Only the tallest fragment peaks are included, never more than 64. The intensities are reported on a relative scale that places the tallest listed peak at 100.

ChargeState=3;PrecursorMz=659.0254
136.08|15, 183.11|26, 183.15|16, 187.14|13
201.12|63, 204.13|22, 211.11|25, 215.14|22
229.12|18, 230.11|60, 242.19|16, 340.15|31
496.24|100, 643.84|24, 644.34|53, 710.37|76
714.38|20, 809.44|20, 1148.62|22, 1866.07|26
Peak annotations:
204.13  y1 +K(cam)
496.24  y3 +YE
710.37  y5 +TI
809.44  y6 +V
229.12  b2 +EV
211.11  b2-H2O
340.15  b3-H2O
1148.62  b10-H2O
201.12  a2
187.14  internal TI-CO
215.14  internal TI
242.19  internal LK
136.08  immonium Y
Top candidate: EVELLKPIEDVTIYEK(cam)
How sure: outside chance
Runners-up: EVELLKPIEDVTIYE(cam)K [outside chance]

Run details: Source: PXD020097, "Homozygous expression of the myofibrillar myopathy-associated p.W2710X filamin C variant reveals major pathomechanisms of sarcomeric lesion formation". The sample was prepared from Mus musculus. Protein cleavage by trypsin. Instrument for these spectra: Q Exactive.